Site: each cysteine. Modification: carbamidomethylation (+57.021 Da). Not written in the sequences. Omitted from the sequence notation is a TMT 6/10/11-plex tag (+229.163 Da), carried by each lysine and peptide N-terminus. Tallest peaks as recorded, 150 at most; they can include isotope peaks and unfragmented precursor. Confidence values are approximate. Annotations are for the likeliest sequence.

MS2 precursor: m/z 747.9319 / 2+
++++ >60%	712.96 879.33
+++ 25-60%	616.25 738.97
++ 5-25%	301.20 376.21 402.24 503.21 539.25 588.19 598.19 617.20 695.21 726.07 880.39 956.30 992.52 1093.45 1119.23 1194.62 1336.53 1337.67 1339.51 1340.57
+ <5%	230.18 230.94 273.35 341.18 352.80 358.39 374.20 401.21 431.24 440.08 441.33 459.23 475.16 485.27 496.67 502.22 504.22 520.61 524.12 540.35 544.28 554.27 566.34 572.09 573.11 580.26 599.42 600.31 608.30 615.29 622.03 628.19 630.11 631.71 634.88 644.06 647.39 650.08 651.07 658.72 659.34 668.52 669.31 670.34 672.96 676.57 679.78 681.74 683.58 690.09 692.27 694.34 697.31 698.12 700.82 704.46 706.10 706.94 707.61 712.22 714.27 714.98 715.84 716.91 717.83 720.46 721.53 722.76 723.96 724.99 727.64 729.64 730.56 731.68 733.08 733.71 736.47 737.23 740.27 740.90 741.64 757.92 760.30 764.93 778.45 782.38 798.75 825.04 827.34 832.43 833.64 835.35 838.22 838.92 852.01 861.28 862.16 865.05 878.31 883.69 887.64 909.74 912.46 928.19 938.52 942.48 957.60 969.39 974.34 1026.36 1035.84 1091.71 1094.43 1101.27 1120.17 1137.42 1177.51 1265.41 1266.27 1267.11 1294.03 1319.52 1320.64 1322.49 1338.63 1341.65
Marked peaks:
- y1, 376.21
- y2, 539.25
- y3, 668.52
- y4, 782.38
- y5, 879.33
- y6, 992.52
- y7, 1093.45
- y8, 1194.62
- b1, 301.20
- b2, 402.24
- b3, 503.21
- b4, 616.25
- b6, 827.34
- b7, 956.30
- b3-H2O, 485.27
- b5-H2O, 695.21
- b4-H2O or y8²⁺, 598.19
- prec-H2O²⁺, 738.97
- b3+i, 504.22
- y2+i, 540.35
- b4+i, 617.20
- y5+i, 880.39
- y7+i, 1094.43
Proposed peptide: ATTLPNEYK
Confidence: 0.99
Elemental formula: C62[13C]8H113N13[15N]2O20 | Calculated monoisotopic mass: 1493.8495 Da | Intensity explained: 51% | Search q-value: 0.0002 | From protein: Ral GTPase-activating protein subunit alpha-2 (Ralgapa2, A3KGS3) | Precursor neutral mass: 1493.849 Da | Residues whose order the peaks leave open: none

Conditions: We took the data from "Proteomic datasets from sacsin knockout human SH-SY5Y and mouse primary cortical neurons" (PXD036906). This one is from Mus musculus. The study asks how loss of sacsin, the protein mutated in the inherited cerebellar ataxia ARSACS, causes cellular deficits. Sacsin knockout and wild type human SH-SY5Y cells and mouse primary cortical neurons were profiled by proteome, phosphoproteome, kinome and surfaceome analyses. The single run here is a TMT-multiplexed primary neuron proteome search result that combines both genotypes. Proteins were subjected to digestion with trypsin. Fragmentation used: CID. Fragment tolerance: 0.5 m/z.